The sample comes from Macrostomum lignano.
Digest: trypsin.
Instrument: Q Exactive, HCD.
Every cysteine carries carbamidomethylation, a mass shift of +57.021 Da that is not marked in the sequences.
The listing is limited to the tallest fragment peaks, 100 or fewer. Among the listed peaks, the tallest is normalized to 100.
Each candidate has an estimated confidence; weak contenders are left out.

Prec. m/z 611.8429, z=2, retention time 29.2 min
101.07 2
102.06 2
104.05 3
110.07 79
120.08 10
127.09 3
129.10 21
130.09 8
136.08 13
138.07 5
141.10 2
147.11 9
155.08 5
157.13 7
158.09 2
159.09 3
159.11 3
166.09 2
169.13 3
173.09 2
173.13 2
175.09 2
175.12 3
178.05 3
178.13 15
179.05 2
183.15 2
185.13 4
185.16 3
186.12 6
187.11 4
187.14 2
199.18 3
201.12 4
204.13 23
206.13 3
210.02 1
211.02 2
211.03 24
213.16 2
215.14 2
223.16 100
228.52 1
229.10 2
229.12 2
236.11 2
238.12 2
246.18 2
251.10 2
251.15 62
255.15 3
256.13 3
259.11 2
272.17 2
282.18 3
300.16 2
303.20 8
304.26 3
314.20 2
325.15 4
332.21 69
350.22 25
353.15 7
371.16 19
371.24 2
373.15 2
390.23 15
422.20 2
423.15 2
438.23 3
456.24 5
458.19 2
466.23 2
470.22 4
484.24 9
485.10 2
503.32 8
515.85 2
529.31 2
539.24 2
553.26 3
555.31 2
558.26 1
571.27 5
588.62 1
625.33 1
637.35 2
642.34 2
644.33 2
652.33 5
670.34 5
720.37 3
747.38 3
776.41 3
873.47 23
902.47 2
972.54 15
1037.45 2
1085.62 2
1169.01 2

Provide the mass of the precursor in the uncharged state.
Neutral mass = 2 × (m/z − 1.00728) = 1221.671 Da.

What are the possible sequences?
HIVPGTDISVGK 99%

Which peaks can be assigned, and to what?
147.11 y1; 204.13 y2; 303.20 y3; 390.23 y4; 503.32 y5; 776.41 y8; 873.47 y9; 972.54 y10; 1085.62 y11; 251.15 b2; 350.22 b3; 720.37 b7; 129.10 y1-H2O; 130.09 y1-NH3; 186.12 y2-H2O; 187.11 y2-NH3; 332.21 b3-H2O; 902.47 b9-H2O; 223.16 a2; 127.09 internal PG-CO; 155.08 internal PG; 173.13 internal IS-CO; 185.16 internal IV-CO; 201.12 internal IS; 213.16 internal IV; 229.12 internal DI; 238.12 internal PGT-H2O; 256.13 internal PGT; 371.16 internal PGTD; 484.24 internal PGTDI; 571.27 internal PGTDIS; 110.07 Imm-H

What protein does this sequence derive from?
Otopetrin-2 (A0A1I8JCB4), residues 26 to 37 (other genes whose proteins hold it: 3).

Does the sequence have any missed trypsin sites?
It has none.